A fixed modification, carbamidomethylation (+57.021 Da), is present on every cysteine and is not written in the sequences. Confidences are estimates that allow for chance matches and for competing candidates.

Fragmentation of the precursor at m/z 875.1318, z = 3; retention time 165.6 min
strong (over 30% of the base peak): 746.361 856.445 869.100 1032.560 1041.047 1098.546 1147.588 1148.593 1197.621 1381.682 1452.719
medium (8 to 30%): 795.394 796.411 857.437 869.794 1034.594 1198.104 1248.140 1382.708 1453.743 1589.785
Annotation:
  795.394 y(14)²⁺
  796.411 b(15)²⁺
  1032.560 y(9)
  1034.594 b(10)
  1041.047 y(19)²⁺
  1098.546 y(20)²⁺
  1147.588 y(10)
  1197.621 y(22)²⁺
  1248.140 y(23)²⁺
  1381.682 y(12)
  1452.719 y(13)
  1589.785 y(14)
Best hit: KTVVDGIAHIHASFN(deam)NTIVTITDR
Confidence in the match: probable
Formula: C115H187N33O37
Monoisotopic mass: 2622.3766 Da
Precursor mass error: -1.1 ppm
Backbone bonds with an ion: 9 of 23
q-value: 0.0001
Source protein: Small ribosomal subunit protein uS11 (rpsK, P59374)
Taxon: Pseudomonas putida
Neutral mass: 2622.374 Da
Stretches of unproven order: G6-I10, S13-F14, N16-R24

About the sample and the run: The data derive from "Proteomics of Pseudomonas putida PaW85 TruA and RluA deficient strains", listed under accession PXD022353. Species sampled: Pseudomonas putida KT2440. Recorded for this sample: strain: PaW85 (KT2440 isogenic); material: whole cells; genotype: rluA deletion; medium: M9 glucose + casamino acids; time: mid-log phase. Proteins were digested with trypsin. What were the spectra measured on? LTQ Orbitrap XL.